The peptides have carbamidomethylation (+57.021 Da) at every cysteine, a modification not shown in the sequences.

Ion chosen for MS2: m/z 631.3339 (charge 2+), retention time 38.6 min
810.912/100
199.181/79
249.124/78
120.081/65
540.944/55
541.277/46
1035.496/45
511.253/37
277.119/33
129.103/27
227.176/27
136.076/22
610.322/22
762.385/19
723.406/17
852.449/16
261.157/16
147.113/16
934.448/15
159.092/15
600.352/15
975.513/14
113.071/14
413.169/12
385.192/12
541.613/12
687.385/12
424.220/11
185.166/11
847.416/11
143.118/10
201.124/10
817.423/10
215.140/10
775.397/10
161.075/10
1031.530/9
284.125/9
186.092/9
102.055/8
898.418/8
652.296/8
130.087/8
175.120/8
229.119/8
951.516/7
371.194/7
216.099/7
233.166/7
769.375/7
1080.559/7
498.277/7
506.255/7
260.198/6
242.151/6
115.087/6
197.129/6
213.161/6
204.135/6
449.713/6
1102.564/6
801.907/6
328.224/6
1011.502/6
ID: LITSCSPGWIK [99%]
Modifications: only the fixed ones
Calculated mass: 1260.6536 Da
Share of listed intensity explained: 25%
Bonds covered: 7 of 10
Termini: one end was not made by the enzyme
Residues whose order the peaks leave open: P7-W9
Fragment ions: {"147.11": "y1", "260.20": "y2", "600.35": "y5", "687.39": "y6", "847.42": "y7", "934.45": "y8", "1035.50": "y9", "227.18": "b2", "328.22": "b3", "129.10": "y1-H2O", "130.09": "y1-NH3", "199.18": "a2", "159.09": "immonium W"}

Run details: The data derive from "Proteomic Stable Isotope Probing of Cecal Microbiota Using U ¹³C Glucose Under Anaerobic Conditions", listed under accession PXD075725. The sample: organism: mouse cecal microbiota; treatment: 100% U-13C glucose labelling; medium: deoxygenated M9 medium with 0.3 g/L sodium thioglycolate; setting: anaerobic incubation. The peptides come from proteins digested with trypsin. Instrument = Orbitrap Fusion Lumos; fragmentation = HCD.